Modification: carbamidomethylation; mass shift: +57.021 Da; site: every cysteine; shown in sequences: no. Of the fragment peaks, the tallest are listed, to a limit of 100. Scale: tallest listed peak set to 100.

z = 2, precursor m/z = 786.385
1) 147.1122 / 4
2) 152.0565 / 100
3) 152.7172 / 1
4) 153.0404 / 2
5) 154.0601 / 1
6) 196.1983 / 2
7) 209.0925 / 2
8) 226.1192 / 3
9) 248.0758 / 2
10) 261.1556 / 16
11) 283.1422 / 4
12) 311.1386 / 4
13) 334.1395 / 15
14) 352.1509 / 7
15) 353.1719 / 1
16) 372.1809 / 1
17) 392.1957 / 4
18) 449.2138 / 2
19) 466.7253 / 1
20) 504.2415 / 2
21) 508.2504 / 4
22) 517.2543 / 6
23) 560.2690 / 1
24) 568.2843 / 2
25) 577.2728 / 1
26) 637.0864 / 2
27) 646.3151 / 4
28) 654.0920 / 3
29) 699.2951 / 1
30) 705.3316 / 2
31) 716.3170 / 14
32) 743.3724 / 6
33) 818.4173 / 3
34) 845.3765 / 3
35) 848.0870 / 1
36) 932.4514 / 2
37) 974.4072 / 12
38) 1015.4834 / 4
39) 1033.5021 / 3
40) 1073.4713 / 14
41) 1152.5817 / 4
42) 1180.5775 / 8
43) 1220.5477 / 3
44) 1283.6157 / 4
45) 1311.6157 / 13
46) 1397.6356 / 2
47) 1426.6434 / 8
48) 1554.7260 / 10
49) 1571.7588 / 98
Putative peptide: RYEQQLNTFMNK - very high, 99%
Modified residues: none | Molecular formula: C68H106N20O21S | Monoisotopic mass: 1570.7562 Da | Protein: Acetyl-CoA carboxylase (pod-2, H2L0M0) | Location: 2148-2159 | Measured neutral mass: 1570.755 Da | Stretches of unproven order: R1-E3
Labelled peaks: y1 (147.1122), y2 (261.1556), y3 (392.1957), b3 (449.2138), b7^2+ (466.7253), b8-18^2+ (508.2504), b8^2+ (517.2543), b4 (577.2728), b5 (705.3316), b6 (818.4173), b7 (932.4514), b8-18 (1015.4834), b8 (1033.5021), a9 (1152.5817), b9 (1180.5775), a10 (1283.6157), b10 (1311.6157), y11-18 (1397.6356), prec (1571.7588)

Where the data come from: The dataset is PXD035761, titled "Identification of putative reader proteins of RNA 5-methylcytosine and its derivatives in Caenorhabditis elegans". organism=Caenorhabditis elegans. Recorded for this sample: material: whole worm lysate, RNA bait pulldown; time: gravid adult; medium: NGM plates with E. coli HB101. Enzymatic digestion was performed using trypsin. Source instrument: Q Exactive. The software merged each recognised isotope cluster into one peak at charge 1.